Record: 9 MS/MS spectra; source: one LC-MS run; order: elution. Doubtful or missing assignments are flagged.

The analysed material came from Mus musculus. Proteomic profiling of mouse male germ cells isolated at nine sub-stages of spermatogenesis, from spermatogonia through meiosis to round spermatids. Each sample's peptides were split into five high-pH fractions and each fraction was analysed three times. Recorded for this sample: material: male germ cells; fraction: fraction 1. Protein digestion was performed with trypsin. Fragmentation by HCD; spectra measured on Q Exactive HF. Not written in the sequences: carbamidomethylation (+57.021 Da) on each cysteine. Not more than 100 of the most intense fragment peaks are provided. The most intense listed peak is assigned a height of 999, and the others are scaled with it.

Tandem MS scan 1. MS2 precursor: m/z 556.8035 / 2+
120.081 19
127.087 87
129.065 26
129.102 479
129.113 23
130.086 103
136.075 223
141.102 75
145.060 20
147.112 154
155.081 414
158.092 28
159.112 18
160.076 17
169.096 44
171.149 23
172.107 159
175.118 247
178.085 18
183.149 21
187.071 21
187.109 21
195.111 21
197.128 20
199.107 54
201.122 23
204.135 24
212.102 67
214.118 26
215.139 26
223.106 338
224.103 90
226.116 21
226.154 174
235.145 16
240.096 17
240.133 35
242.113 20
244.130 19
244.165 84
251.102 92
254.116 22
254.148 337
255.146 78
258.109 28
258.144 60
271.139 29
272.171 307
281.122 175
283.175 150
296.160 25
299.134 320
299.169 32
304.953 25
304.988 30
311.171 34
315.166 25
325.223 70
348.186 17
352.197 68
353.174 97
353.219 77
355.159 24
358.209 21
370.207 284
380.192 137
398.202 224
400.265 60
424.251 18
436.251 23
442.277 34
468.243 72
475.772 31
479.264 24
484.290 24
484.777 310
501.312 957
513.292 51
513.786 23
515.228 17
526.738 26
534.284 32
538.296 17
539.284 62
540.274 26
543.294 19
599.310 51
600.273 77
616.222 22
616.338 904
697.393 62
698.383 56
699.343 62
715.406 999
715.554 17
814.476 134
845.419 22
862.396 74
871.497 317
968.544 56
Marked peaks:
| m/z | ion |
|---|---|
| 127.087 | internal-GP-CO |
| 129.113 | imm(R) |
| 145.060 | b2 |
| 155.081 | internal-GP |
| 158.092 | y1-NH3 |
| 175.118 | y1 |
| 212.102 | internal-GPG |
| 214.118 | a3 |
| 224.103 | b3-H2O |
| 226.154 | internal-KP |
| 242.113 | b3 |
| 254.148 | internal-PGV |
| 255.146 | y2-NH3 |
| 271.139 | a4 |
| 272.171 | y2 |
| 281.122 | b4-H2O |
| 299.134 | b4 |
| 311.171 | internal-GPGV |
| 353.219 | internal-PGVV |
| 358.209 | y6++ |
| 370.207 | a5 |
| 380.192 | b5-H2O |
| 398.202 | b5 |
| 400.265 | y3 |
| 436.251 | y8++ |
| 468.243 | internal-PGVVN(+0.98) |
| 475.772 | y9-H2O++ |
| 479.264 | b6-H2O |
| 484.290 | y4-NH3 |
| 484.777 | y9++ |
| 501.312 | y4 |
| 513.292 | y10++ |
| 599.310 | y5-NH3 |
| 616.338 | y5 |
| 697.393 | y6-H2O |
| 698.383 | y6-NH3 |
| 715.406 | y6 |
| 814.476 | y7 |
| 871.497 | y8 |
| 968.544 | y9 |
Plausible peptides: {"SGPGVVN(+0.98)TKPR": "99%"}
Modifications: deamidation on N7 | Intensity explained: 68% | Protein match: Microtubule-associated protein 1S (Map1s, Q8C052) | Residues: 520-530

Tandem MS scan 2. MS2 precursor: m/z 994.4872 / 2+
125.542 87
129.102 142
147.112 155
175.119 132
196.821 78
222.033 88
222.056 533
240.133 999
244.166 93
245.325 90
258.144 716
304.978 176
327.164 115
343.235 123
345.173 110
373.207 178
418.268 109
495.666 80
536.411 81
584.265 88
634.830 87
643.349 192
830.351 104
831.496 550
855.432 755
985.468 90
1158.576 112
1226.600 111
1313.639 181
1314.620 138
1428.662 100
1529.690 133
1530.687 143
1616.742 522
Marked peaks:
| m/z | ion |
|---|---|
| 129.102 | y1-H2O |
| 147.112 | y1 |
| 240.133 | b3-H2O |
| 258.144 | b3 |
| 373.207 | y3 |
| 643.349 | y5 |
| 855.432 | y7 |
| 985.468 | parent-NH3++ |
| 1226.600 | y11 |
| 1313.639 | y12 |
| 1428.662 | y13 |
| 1616.742 | y15 |
Plausible peptides: {"GSLISTDSGNSLPDRNPEK picked at isotope +1": "99%"}
Modifications: none | Intensity explained: 56% | Protein match: Dedicator of cytokinesis protein 9 (Dock9, Q8BIK4) | Residues: 1263-1281

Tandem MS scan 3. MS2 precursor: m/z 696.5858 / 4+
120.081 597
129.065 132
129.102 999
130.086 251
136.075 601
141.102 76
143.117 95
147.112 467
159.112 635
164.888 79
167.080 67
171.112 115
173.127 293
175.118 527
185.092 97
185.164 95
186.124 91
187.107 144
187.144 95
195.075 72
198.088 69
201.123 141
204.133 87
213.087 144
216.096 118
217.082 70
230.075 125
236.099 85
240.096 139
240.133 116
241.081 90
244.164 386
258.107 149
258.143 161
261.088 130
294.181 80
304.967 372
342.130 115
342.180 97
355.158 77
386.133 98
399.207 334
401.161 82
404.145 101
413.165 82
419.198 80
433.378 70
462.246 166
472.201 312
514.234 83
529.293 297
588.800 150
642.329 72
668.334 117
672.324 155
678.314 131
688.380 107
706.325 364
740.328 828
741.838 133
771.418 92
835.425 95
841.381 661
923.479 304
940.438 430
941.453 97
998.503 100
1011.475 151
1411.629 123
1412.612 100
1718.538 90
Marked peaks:
| m/z | ion |
|---|---|
| 175.118 | y1 |
| 198.088 | internal-SGA-H2O |
| 216.096 | internal-SGA |
| 240.133 | internal-ASV-H2O |
| 258.143 | internal-ASV |
| 342.130 | internal-PED |
| 342.180 | internal-PML |
| 399.207 | y3 |
| 472.201 | internal-PSSEA |
| 514.234 | y4 |
| 642.329 | b14-NH3++ |
| 672.324 | b6 |
| 706.325 | y13++ |
| 740.328 | y6 |
| 741.838 | y14++ |
| 771.418 | b7 |
| 841.381 | y7 |
| 940.438 | y8 |
| 1011.475 | y9 |
| 1411.629 | y13 |
Plausible peptides: {"DSKPMLVGSGAASVAPSSEAVTPEDHSR picked at isotope +1": "90%"}
Modifications: none | Intensity explained: 35% | Protein match: E3 ubiquitin-protein ligase TTC3 (Ttc3, O88196) | Residues: 1030-1057

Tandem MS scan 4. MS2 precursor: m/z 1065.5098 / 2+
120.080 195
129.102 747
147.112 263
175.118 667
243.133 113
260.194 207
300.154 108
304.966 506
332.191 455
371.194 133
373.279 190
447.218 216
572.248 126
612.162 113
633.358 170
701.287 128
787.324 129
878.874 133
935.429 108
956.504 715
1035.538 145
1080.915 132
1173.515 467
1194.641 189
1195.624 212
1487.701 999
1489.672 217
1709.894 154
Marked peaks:
| m/z | ion |
|---|---|
| 120.080 | imm(F) |
| 129.102 | y1-H2O |
| 147.112 | y1 |
| 260.194 | y2 |
| 373.279 | y3 |
| 572.248 | b5 |
| 633.358 | y5 |
| 787.324 | b7 |
| 878.874 | b15++ |
| 935.429 | b16++ |
| 956.504 | y8 |
| 1173.515 | b10 |
Plausible peptides: {"EAFSHSQKEEPPEMELLK picked at isotope +1": "90%"}
Modifications: none | Intensity explained: 43% | Protein match: Trafficking protein particle complex 8 (Trappc8, A0A286YCX6) | Residues: 1273-1290

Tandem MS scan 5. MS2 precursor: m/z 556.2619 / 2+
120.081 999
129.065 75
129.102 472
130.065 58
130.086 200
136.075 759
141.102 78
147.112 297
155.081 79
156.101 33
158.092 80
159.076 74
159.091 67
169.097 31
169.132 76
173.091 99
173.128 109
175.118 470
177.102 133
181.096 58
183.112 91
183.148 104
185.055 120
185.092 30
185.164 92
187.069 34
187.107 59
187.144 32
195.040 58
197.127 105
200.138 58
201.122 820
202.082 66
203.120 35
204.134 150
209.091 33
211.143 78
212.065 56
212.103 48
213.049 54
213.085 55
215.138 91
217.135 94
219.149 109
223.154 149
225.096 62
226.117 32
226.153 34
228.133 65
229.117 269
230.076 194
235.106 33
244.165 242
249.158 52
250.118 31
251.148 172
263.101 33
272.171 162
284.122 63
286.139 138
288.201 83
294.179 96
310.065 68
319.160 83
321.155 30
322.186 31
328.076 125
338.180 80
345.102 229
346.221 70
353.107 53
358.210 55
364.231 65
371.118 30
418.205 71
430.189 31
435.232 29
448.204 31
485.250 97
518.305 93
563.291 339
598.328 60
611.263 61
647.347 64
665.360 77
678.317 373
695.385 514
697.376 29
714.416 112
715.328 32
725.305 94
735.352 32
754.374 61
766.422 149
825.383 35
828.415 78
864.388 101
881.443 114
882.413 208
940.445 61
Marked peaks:
| m/z | ion |
|---|---|
| 120.081 | imm(F) |
| 136.075 | imm(Y) |
| 158.092 | y1-NH3 |
| 175.118 | y1 |
| 202.082 | a2 |
| 212.065 | b2-H2O |
| 213.049 | b2-NH3 |
| 230.076 | b2 |
| 284.122 | internal-DAP |
| 321.155 | y2-NH3 |
| 328.076 | b3-NH3 |
| 338.180 | y2 |
| 345.102 | b3 |
| 358.210 | internal-PLF |
| 485.250 | y3 |
| 598.328 | y4 |
| 695.385 | y5 |
| 766.422 | y6 |
| 881.443 | y7 |
Plausible peptides: {"DNDAPLFYR picked at isotope +1": "99%"}
Modifications: none | Intensity explained: 34% | Protein match: Protein-lysine N-methyltransferase SMYD4 (Smyd4, Q8BTK5) | Residues: 64-72

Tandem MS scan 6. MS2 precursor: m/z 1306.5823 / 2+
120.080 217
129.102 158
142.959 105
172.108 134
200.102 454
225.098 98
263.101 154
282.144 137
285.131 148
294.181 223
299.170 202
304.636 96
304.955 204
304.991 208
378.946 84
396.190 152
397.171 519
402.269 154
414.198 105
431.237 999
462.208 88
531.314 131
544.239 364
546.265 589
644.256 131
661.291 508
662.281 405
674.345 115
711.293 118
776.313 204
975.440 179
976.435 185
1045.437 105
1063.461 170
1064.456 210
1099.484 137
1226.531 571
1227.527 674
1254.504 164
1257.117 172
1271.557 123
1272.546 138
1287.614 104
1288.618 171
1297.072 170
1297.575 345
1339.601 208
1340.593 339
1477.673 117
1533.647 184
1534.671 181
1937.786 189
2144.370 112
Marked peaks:
| m/z | ion |
|---|---|
| 120.080 | imm(F) |
| 129.102 | y1-H2O |
| 172.108 | a2 |
| 200.102 | b2 |
| 263.101 | internal-DF |
| 282.144 | b3-NH3 |
| 285.131 | internal-HF |
| 294.181 | y2 |
| 299.170 | b3 |
| 396.190 | b4-H2O |
| 397.171 | b4-NH3 |
| 414.198 | b4 |
| 431.237 | y3 |
| 544.239 | b5-NH3 |
| 546.265 | y4 |
| 644.256 | y5-NH3 |
| 661.291 | y5 |
| 674.345 | b6 |
| 776.313 | y6 |
| 976.435 | y8 |
| 1063.461 | y9 |
| 1064.456 | y9 isotope |
| 1099.484 | y18++ |
| 1226.531 | y10 |
| 1227.527 | y10 isotope |
| 1254.504 | b11-H2O |
| 1272.546 | b11 |
| 1297.072 | parent-H2O++ |
| 1297.575 | parent-NH3++ |
| 1339.601 | y11 |
| 1340.593 | y11 isotope |
| 1937.786 | y16 |
Plausible peptides: {"QAVDFLCN(+0.98)EGHIYSTVDDDHFK picked at isotope +1": "50%", "QAVDFLCNEGHIYSTVDDDHFK picked at isotope +2": "40%"}
Either deamidation, or the instrument picked a heavier isotope.
Protein match: Replication protein A 32 kDa subunit (Rpa2, Q62193) | Residues: 244-265

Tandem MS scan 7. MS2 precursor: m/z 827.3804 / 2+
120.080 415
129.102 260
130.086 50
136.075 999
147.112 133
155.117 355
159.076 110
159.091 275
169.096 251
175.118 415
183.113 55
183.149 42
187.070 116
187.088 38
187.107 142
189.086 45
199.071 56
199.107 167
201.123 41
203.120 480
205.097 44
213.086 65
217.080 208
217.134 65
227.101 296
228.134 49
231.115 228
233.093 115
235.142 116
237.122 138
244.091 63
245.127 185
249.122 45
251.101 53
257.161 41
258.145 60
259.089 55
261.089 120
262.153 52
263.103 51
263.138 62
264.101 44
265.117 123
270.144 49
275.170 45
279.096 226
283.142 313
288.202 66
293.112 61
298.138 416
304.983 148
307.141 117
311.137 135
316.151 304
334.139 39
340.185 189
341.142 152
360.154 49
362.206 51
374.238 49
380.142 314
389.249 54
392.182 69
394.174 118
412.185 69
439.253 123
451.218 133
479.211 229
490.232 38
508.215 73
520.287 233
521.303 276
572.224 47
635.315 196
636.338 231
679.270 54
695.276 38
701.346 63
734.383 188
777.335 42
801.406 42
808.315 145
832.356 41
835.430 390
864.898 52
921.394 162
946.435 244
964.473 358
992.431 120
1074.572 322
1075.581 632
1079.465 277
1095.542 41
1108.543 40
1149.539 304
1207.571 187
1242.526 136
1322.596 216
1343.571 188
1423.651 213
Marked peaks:
| m/z | ion |
|---|---|
| 159.091 | imm(W) |
| 175.118 | y1 |
| 203.120 | a2 |
| 231.115 | b2 |
| 288.202 | y2 |
| 298.138 | internal-TVD-H2O |
| 316.151 | internal-TVD |
| 389.249 | y3 |
| 520.287 | y4 |
| 635.315 | y5 |
| 734.383 | y6 |
| 835.430 | y7 |
| 964.473 | y8 |
| 1207.571 | y10 |
| 1322.596 | y11 |
| 1423.651 | y12 |
Plausible peptides: {"VMTN(+0.98)GWETVDMTLR": "90%"}
Modifications: deamidation on N4 | Intensity explained: 27% | Protein match: Signal-induced proliferation-associated 1-like protein 3 (Sipa1l3, G3X9J0) | Residues: 951-964

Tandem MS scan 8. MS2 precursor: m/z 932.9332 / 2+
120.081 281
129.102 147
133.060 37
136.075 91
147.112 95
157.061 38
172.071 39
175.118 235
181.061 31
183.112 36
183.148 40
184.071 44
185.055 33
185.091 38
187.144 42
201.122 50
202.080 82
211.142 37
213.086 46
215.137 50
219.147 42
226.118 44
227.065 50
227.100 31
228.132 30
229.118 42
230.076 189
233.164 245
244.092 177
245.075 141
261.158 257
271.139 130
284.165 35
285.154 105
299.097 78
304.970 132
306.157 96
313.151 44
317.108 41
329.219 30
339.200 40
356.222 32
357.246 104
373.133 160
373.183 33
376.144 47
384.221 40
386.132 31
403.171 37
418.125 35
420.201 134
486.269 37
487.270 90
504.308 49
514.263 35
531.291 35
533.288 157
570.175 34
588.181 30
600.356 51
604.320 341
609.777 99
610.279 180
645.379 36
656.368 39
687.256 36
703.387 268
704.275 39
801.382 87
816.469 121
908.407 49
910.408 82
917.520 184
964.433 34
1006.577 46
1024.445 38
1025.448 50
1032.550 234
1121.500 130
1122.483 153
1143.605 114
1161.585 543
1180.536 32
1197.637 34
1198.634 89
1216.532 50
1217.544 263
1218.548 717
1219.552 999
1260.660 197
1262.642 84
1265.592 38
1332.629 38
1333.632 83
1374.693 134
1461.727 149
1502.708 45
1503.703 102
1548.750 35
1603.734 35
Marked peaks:
| m/z | ion |
|---|---|
| 175.118 | y1 |
| 202.080 | a2 |
| 230.076 | b2 |
| 299.097 | b3-H2O |
| 306.157 | y2 |
| 317.108 | b3 |
| 376.144 | internal-SSSN |
| 386.132 | b4-H2O |
| 403.171 | y3-NH3 |
| 420.201 | y3 |
| 533.288 | y4 |
| 588.181 | b6-NH3 |
| 604.320 | y5 |
| 687.256 | b7-NH3 |
| 703.387 | y6 |
| 704.275 | b7 |
| 816.469 | y7 |
| 917.520 | y8 |
| 1032.550 | y9 |
| 1161.585 | y10 |
| 1260.660 | y11 |
| 1374.693 | y12 |
| 1461.727 | y13 |
| 1548.750 | y14 |
Plausible peptides: {"NN(+0.98)SSSNVEDTIVALNMR": "75%", "N(+0.98)NSSSNVEDTIVALNMR": "20%"}
The fragments leave the site open.
Protein match: Nuclear pore complex protein Nup98-Nup96 (Nup98, Q6PFD9) | Residues: 678-694

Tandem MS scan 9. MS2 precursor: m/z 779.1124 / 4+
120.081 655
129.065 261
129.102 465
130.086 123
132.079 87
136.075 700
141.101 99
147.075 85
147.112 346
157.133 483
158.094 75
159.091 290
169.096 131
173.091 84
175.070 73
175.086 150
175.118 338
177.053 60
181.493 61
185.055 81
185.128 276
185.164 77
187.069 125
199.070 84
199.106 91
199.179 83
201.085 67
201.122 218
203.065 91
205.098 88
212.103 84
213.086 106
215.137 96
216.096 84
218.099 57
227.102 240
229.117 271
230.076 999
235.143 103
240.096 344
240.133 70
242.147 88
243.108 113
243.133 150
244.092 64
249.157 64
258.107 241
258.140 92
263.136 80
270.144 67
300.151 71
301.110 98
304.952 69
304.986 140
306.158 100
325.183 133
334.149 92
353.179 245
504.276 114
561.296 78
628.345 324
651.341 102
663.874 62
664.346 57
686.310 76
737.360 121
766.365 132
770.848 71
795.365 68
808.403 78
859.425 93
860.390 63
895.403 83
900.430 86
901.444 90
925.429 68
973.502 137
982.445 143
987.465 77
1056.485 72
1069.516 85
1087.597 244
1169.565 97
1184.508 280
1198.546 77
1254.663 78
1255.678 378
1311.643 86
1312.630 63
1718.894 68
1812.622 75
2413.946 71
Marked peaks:
| m/z | ion |
|---|---|
| 120.081 | imm(F) |
| 129.102 | y1-H2O |
| 130.086 | y1-NH3 |
| 147.112 | y1 |
| 157.133 | a2 |
| 185.128 | b2 |
| 201.122 | y2-NH3 |
| 504.276 | y5 |
| 651.341 | y6 |
| 766.365 | y7 |
| 895.403 | y8 |
| 982.445 | y9 |
| 1184.508 | y11 |
Plausible peptides: {"ALESSEELLETANQTLQASDSEDFSQAAK picked at isotope +1": "85%", "other": "15%"}
Modifications: none | Intensity explained: 24% | Protein match: Fibronectin type III and SPRY domain-containing protein 1 (Fsd1, Q7TPM6) | Residues: 90-118